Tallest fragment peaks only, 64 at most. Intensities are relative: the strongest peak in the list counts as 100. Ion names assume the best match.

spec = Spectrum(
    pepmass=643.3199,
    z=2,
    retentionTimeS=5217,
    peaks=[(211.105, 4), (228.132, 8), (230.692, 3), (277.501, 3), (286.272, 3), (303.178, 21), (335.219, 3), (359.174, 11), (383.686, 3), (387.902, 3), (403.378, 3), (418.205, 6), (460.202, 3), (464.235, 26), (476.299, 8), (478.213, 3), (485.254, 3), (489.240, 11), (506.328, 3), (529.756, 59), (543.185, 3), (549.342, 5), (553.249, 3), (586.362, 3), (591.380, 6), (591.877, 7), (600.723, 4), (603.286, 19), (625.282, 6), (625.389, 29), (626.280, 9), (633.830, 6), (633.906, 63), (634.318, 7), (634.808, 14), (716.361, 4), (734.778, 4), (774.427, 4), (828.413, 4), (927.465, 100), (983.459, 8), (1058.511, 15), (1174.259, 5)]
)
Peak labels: y8 at 927.465 | y9++ at 529.756 | y8++ at 464.235 | y2 at 303.178 | y5 at 603.286 | y9 at 1058.511 | precursor-NH3++ at 634.808 | b3 at 359.174 | y4 at 489.240 | b9 at 983.459 | b2 at 228.132 | precursor-H2O++ at 634.318 | y3 at 418.205 | b2-NH3 at 211.105 | y6 at 716.361 | b5-NH3 at 553.249
Peptide: LNMPNLNADQR
Conf.: 0.99
Modified residues: none; Calculated monoisotopic mass: 1284.6245 Da; Error: +0.6 ppm; Share of listed intensity explained: 61%; Bonds covered: 7 of 10; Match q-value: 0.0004; Source protein: Immunoglobulin G-binding protein A (spa, P38507); Residues: 51-61; Organism: Staphylococcus aureus

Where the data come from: Organism of origin: Homo sapiens. Sample details: material: peripheral blood mononuclear cells; clinical group: acute myeloid leukemia; extract: HLA-bound peptides (immunoprecipitation). There was no protease digestion in this experiment. Fragmented using CID.